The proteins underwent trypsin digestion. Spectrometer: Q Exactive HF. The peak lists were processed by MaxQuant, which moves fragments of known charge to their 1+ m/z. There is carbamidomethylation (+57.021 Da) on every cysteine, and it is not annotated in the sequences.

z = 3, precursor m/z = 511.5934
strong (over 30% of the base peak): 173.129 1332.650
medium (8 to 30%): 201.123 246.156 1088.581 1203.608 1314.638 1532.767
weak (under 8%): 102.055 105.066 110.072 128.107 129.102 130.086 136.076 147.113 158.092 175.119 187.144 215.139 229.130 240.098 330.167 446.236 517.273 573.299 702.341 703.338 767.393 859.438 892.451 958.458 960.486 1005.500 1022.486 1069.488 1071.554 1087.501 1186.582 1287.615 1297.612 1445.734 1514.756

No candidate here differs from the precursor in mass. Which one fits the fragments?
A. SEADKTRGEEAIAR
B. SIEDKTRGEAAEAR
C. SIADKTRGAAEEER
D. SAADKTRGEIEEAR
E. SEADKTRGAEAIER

The answer is SIEDKTRGEAAEAR, option B. For the b and y ions, the match counts are 4 for A, 14 for B, 4 for C, 4 for D and 2 for E.

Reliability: firm
Peak annotations: 175.119 [y(1) +R], 246.156 [y(2) +A], 446.236 [y(4) +AE], 517.273 [y(5) +A], 703.338 [y(7) +GE], 859.438 [y(8) +R], 960.486 [y(9) +T], 1088.581 [y(10) +K], 1203.608 [y(11) +D], 1332.650 [y(12) +E], 1445.734 [y(13) +I], 201.123 [b(2) +SI], 330.167 [b(3) +E], 1287.615 [b(12)], 158.092 [y(1)-17], 229.130 [y(2)-17], 1071.554 [y(10)-17], 1186.582 [y(11)-17], 1314.638 [y(12)-18], 173.129 [a(2)], 1532.767 [precursor], 102.055 [Imm-E]